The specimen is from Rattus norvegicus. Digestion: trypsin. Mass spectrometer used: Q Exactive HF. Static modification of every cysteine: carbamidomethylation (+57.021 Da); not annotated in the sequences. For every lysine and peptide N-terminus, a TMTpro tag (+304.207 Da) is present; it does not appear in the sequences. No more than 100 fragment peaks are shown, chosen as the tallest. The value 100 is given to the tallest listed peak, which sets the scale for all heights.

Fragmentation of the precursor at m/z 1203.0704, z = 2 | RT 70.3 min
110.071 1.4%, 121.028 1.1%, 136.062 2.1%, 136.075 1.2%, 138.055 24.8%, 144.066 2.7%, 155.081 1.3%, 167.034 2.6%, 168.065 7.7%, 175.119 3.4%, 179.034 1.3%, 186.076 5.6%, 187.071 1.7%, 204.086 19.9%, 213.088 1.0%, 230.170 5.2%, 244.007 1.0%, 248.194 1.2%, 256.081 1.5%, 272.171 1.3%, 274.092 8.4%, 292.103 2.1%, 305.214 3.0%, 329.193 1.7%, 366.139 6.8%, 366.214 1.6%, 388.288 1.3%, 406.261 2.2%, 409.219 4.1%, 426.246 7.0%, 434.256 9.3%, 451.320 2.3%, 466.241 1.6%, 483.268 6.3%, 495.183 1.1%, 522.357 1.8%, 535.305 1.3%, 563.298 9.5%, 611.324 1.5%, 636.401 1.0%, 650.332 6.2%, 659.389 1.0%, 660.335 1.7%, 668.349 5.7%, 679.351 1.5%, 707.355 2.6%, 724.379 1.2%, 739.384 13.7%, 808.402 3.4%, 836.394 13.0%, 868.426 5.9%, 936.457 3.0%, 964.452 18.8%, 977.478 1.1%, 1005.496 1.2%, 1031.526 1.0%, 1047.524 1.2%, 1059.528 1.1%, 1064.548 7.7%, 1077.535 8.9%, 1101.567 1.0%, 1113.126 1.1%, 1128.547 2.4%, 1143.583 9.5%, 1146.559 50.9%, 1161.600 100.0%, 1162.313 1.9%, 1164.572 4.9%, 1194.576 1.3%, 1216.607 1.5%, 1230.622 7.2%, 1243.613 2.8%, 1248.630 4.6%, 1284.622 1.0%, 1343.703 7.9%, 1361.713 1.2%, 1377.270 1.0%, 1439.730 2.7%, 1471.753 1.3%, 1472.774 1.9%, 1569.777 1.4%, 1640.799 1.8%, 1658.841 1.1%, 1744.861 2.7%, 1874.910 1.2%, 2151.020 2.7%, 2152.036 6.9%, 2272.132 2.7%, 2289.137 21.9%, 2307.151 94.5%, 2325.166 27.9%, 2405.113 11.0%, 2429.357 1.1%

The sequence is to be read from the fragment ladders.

Precursor at m/z 1203.0704 and 2+, hence neutral mass 2404.126 Da.

Beginning at water plus a proton (19.018), read the y ions from the C-terminus:
y1 175.119: +156.101 = R
y3 329.193: +154.074 = a gap that could be G + P
y4 426.246: +97.053 = P
y5 483.268: +57.022 = G
y6 611.324: +128.056 = Q
y7 668.349: +57.025 = G
y8 739.384: +71.035 = A
y9 868.426: +129.042 = E
y11 1064.548: +196.122 = a gap that could be P + V
y12 1161.600: +97.052 = P
MH+ minus the last y ion: 1243.53 = unidentified residues

b-ion ladder, read starting at the N-terminus, from a single proton (1.007):
b1 434.256: +433.249 = E with the terminal +304.21
b2 563.298: +129.042 = E
b3 650.332: +87.034 = S
b4 707.355: +57.023 = G
b5 836.394: +129.039 = E
b6 964.452: +128.058 = Q
b7 1077.535: +113.083 = L/I

The complement of y 1161.600 lies 167.01 from b 1077.535: S(+79.97)

These steps get as far as EESGEQLS[Phospho]P{196.122}EAGQGP{154.074}R, leaving the gaps open. Leu and Ile weigh the same, so both are written L.

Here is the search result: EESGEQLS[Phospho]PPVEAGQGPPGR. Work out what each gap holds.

196.122 = PV (calculated 196.121)
154.074 = PG (calculated 154.074)
Its calculated mass is 2404.123 Da, and the precursor gives 2404.126.

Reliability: very high
Annotation: int(GP) at 155.081 | y1 at 175.119 | int(GE) at 187.071 | whole tag at 305.214 | y3 at 329.193 | a1 at 406.261 | y4-NH3 at 409.219 | y4 at 426.246 | b1 at 434.256 | y5-NH3 at 466.241 | y5 at 483.268 | a2 at 535.305 | b2 at 563.298 | y6 at 611.324 | b3 at 650.332 | y7 at 668.349 | b4 at 707.355 | y8 at 739.384 | a5 at 808.402 | b5 at 836.394 | y9 at 868.426 | a6 at 936.457 | b6 at 964.452 | y11-NH3 at 1047.524 | b7-H2O at 1059.528 | y11 at 1064.548 | b7 at 1077.535 | y12-H2O at 1143.583 | b8-H3PO4 at 1146.559 | y12 at 1161.600 | y13-H3PO4 at 1230.622 | b9-H3PO4 at 1243.613 | y14-H3PO4 at 1343.703 | b11-H3PO4 at 1439.730 | y15-H3PO4 at 1471.753 | y18-H3PO4 at 1744.861 | parent at 2405.113